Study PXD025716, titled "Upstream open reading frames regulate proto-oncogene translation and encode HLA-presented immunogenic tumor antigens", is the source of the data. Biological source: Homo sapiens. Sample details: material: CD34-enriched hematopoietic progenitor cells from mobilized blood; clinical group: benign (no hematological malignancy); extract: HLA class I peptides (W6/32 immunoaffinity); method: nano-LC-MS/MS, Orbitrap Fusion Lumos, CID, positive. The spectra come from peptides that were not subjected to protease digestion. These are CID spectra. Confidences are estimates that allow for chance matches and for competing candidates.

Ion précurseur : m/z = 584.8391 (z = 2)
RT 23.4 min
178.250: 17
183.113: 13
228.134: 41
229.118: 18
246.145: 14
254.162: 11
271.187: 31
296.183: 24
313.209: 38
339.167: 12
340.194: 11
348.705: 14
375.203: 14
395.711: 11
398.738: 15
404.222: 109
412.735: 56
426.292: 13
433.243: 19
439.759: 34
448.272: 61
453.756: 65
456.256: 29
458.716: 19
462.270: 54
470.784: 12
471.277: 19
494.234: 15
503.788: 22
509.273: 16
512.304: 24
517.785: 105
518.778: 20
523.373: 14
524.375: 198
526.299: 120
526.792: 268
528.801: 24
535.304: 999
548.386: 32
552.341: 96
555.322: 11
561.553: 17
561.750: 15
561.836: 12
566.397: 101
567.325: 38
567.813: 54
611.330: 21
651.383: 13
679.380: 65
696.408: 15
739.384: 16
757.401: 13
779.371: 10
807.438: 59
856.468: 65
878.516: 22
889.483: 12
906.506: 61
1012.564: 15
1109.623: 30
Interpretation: RRHFVQVQV (prob. 0.99)
Formula: C52H85N19O12; Calculated monoisotopic mass: 1167.6625 Da; Precursor mass error: +1.0 ppm; Explained intensity: 29%; Cleavages seen: 6 of 8; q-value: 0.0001; Protein match: Exportin-1 (XPO1, O14980); Species: Homo sapiens; Measured neutral mass: 1167.664 Da
Fragment annotation:
* 228.134 = y2-H2O
* 229.118 = y2-NH3
* 246.145 = y2
* 296.183 = b2-NH3
* 313.209 = b2
* 340.194 = b5-NH3^2+
* 348.705 = b5^2+
* 375.203 = internal FVQ
* 404.222 = b6-NH3^2+
* 412.735 = b6^2+
* 433.243 = b3-NH3
* 453.756 = b7-NH3^2+
* 462.270 = b7^2+
* 517.785 = b8-NH3^2+
* 526.299 = b8^2+
* 679.380 = b5-NH3
* 696.408 = b5
* 807.438 = b6-NH3
* 856.468 = y7
* 906.506 = b7-NH3
* 1012.564 = y8